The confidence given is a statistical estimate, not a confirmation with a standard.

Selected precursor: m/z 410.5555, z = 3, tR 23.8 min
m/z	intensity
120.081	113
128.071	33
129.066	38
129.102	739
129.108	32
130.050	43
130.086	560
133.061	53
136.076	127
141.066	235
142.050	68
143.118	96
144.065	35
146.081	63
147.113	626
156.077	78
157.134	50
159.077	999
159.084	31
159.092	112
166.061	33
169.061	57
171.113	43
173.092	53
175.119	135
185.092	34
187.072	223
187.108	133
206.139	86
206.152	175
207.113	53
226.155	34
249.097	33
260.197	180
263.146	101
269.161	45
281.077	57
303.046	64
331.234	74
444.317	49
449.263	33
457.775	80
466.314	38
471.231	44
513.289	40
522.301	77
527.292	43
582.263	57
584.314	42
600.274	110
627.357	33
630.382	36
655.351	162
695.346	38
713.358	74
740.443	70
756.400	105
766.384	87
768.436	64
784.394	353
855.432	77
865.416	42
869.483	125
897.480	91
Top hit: DAEQRGELAIK
Estimated confidence: uncertain, 50%
Lower-ranked matches: DAEQRGELALK [uncertain, 50%]
I/L variants: identical fragment masses.
Fragment annotation (top candidate):
y1-H2O 129.102
y1-NH3 130.086
y1 147.113
a2 159.077
b2-H2O 169.061
b2 187.072
y2 260.197
y3 331.234
y4 444.317
y8-NH3^2 449.263
y8^2 457.775
EQRG internal 471.231
y9-H2O^2 513.289
y9^2 522.301
b5-H2O 582.263
b5 600.274
y6 630.382

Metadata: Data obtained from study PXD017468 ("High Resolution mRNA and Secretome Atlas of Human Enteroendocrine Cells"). organism=Homo sapiens. Protein cleavage by trypsin. Measured on Q Exactive HF (HCD).